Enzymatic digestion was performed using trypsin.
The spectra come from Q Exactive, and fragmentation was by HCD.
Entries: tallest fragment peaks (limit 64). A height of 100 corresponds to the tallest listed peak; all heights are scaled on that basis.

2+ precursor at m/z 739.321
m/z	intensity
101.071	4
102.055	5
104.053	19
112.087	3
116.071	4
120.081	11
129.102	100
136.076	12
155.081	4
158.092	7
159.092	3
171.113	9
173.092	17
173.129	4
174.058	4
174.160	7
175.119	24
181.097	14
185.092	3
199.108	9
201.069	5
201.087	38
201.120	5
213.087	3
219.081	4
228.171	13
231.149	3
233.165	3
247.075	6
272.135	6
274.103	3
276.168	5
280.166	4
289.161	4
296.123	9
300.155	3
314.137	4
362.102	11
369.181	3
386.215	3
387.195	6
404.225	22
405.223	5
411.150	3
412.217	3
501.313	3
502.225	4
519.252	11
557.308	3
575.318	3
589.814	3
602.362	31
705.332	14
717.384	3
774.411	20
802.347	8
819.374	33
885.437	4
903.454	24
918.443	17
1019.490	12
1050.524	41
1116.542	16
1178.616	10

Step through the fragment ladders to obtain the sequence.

The precursor sits at m/z 739.321 with charge 2+, so the neutral mass is 1476.627 Da.

y ladder, read from the C-terminal end, beginning with water plus a proton (19.018):
y1 175.119: +156.101 = R
y2 276.168: +101.049 = T
y3 404.225: +128.057 = Q
y4 519.252: +115.027 = D
y5 705.332: +186.080 = W
y6 819.374: +114.042 = N
y7 918.443: +99.069 = V
y8 1019.490: +101.047 = T
y9 1116.542: +97.052 = P
Step from the final y ion to the whole peptide (MH+): 361.09 = a gap (residues unknown)

Starting from a proton (1.007), the b series reads from the N-terminus:
b2 247.075: +246.068 = a gap, perhaps D + M
b3 362.102: +115.027 = D

The steps fix [gap 246.068]DPTVNWDQTR, where a mass stands for residues that they leave open.

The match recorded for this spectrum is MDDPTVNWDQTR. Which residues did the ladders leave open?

MD accounts for the 246.068 gap (calc. 246.067).
The whole peptide comes to 1476.630 Da, against 1476.627 measured.

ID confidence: near certain
Ions assigned: 101.071 -> Imm-Q, 104.053 -> Imm-M, 112.087 -> Imm-R-NH3, 158.092 -> y1-NH3, 159.092 -> Imm-W, 175.119 -> y1, 219.081 -> a2, 247.075 -> b2, 276.168 -> y2, 296.123 -> int DPT-H2O, 314.137 -> int DPT, 362.102 -> b3, 386.215 -> y3-H2O, 387.195 -> y3-NH3, 404.225 -> y3, 412.217 -> int PTVN, 502.225 -> y4-NH3, 519.252 -> y4, 705.332 -> y5, 802.347 -> y6-NH3, 819.374 -> y6, 918.443 -> y7, 1019.490 -> y8, 1116.542 -> y9
Apparently also in the isolation window: AEVKFEGDTLVNR, charge 2, m/z 739.39; its peaks: 201.087 -> b2, 289.161 -> y2, 300.155 -> b3, 501.313 -> y4, 575.318 -> b5, 602.362 -> y5, 774.411 -> y7, 903.454 -> y8, 1050.524 -> y9, 1178.616 -> y10